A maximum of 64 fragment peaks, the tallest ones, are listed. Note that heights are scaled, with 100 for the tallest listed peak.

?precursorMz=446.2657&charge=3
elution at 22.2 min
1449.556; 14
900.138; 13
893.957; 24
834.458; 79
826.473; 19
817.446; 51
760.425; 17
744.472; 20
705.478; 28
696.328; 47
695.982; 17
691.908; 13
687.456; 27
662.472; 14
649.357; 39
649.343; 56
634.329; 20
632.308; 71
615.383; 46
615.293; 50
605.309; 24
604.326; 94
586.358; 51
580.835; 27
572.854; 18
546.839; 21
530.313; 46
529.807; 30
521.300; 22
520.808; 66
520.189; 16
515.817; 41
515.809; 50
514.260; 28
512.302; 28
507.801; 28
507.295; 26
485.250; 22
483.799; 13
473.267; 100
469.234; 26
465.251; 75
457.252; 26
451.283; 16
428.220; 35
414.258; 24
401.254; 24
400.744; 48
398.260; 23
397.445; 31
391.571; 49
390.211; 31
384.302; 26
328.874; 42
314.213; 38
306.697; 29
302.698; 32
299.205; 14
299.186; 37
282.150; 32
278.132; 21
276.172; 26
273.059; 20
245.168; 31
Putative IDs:
1. RAAEGFKGKILF (confidence 99%)
Modified residues: none
Chemical formula: C63H101N17O15
Monoisotopic mass: 1335.7663 Da
Precursor error: +6.7 ppm
Share of listed intensity explained: 31%
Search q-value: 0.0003
Stretches of unproven order: R1-A3
Assigned peaks:
m/z 705.48: y6+
m/z 299.19: b3+ +RAA
m/z 428.22: b4+ +E
m/z 485.25: b5+ +G
m/z 632.31: b6+ +F
m/z 760.43: b7+ +K
m/z 817.45: b8+ +G
m/z 473.27: b9++ +K
m/z 529.81: b10++ +I
m/z 586.36: b11++ +L
m/z 615.29: b6-NH3+
m/z 520.81: b10-H2O++
m/z 521.30: b10-NH3++
m/z 604.33: a6+

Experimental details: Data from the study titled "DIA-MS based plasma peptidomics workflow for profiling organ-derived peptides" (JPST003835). Origin (species): Mus musculus. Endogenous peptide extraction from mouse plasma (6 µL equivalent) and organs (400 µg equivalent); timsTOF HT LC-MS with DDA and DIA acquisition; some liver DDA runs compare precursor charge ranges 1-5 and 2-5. Experimental condition: material: pancreas; extract: endogenous peptide extract. The peptides under study were measured in the absence of a protease digestion step. The experiment used timsTOF HT as its mass spectrometer.